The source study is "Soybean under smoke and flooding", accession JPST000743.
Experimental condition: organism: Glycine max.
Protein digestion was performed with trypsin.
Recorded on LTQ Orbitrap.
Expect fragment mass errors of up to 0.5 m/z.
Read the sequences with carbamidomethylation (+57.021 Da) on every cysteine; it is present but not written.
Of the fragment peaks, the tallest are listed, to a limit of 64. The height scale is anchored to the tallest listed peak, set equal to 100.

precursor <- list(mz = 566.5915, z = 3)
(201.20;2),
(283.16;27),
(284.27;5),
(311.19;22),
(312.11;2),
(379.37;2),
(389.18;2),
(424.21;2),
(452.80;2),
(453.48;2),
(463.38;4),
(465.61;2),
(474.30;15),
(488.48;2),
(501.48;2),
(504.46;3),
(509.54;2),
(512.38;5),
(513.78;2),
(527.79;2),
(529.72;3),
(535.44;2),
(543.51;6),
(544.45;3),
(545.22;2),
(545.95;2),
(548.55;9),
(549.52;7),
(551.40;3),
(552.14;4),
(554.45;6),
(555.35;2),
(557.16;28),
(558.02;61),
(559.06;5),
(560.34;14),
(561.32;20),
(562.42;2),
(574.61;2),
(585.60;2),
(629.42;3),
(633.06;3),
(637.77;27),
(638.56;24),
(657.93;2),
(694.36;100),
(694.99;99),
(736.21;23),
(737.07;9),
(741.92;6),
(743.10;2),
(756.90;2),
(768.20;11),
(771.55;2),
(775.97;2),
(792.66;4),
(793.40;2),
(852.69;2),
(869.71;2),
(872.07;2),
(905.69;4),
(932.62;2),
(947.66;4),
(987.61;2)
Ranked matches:
1. YFLCPISGHCAGGMK 0.99
Modifications: only the fixed ones
Calculated monoisotopic mass: 1696.7524 Da
Precursor mass error: +0.2 ppm
Intensity explained: 40%
Neutral mass: 1696.753 Da
Order not fixed by the main ion series: P5-K15
Annotation: 283.16 -> a2, 311.19 -> b2, 424.21 -> b3, 558.02 -> y11 2+, 637.77 -> y12 2+, 694.36 -> y13 2+, 768.20 -> y14 2+